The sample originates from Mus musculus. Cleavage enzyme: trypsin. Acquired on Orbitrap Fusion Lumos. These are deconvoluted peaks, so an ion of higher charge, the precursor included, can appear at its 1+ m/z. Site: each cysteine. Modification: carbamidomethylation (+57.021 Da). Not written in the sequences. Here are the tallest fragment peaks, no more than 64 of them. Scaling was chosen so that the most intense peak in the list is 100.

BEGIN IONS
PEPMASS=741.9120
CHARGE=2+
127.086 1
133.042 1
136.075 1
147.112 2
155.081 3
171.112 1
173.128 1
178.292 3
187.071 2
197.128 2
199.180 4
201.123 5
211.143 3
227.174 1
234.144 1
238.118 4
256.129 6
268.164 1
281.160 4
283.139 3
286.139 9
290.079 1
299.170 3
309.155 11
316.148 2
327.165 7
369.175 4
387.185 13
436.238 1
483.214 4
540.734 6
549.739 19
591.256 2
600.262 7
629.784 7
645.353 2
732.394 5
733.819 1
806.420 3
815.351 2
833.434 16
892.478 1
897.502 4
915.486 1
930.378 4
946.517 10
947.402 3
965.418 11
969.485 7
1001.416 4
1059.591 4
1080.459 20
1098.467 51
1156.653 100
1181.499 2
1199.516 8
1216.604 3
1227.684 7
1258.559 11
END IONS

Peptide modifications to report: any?
None.

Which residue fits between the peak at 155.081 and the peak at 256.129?
The observed gap, 101.048, agrees with the residue mass of threonine (T), 101.048.

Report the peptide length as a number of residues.
15 residues long.

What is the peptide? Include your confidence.
GPTAPLITSGLEAQK - 99%

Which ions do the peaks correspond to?
1156.653 -> y_11, 833.434 -> y_8, 387.185 -> int(SGLE), 309.155 -> b_4-18, 946.517 -> y_9, 327.165 -> b_4, 1227.684 -> y_12, 256.129 -> b_3, 1059.591 -> y_10, 238.118 -> b_3-18, 199.180 -> int(LI-28), 299.170 -> a_4, 211.143 -> int(PL), 155.081 -> b_2, 147.112 -> y_1, 645.353 -> y_6, 227.174 -> int(LI), 171.112 -> int(GL), 127.086 -> a_2

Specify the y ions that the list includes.
y1, y6, y8, y9, y10, y11 and y12.

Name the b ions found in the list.
b2, b3 and b4.

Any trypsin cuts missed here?
None present.